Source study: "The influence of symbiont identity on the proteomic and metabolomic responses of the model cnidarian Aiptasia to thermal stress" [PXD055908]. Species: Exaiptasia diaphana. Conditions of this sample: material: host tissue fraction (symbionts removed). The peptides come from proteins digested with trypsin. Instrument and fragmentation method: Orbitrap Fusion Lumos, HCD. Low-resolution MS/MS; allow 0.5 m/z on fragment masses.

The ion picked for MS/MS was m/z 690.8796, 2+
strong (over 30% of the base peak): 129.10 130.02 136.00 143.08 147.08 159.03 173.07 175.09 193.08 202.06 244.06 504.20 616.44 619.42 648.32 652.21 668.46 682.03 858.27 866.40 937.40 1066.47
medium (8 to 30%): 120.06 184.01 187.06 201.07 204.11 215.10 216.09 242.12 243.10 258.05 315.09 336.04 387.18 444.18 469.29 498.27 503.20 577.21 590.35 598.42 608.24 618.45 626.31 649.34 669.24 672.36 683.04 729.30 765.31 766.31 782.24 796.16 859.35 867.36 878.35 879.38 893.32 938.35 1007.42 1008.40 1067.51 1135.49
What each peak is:
| m/z | ion |
|---|---|
| 129.10 | y1-H2O |
| 682.03 | precursor-H2O²⁺ |
| 866.40 | y7 |
| 147.08 | y1 |
| 616.44 | y5 |
| 202.06 | b2 |
| 652.21 | b6 |
| 937.40 | y8 |
| 1066.47 | y9 |
| 504.20 | b9²⁺ |
| 878.35 | b8 |
| 765.31 | b7 |
| 729.30 | y6 |
| 444.18 | b4 |
| 503.20 | y4 |
| 1135.49 | b10 |
| 315.09 | b3 |
| 867.36 | y7 13C |
| 184.01 | b2-H2O |
| 1067.51 | y9 13C |
| 1007.42 | b9 |
| 938.35 | y8 13C |
| 469.29 | y8²⁺ |
| 590.35 | y10²⁺ |
Top hit: (+57.02)-SGLEAHIIEQVK
Confidence: tentative, 60%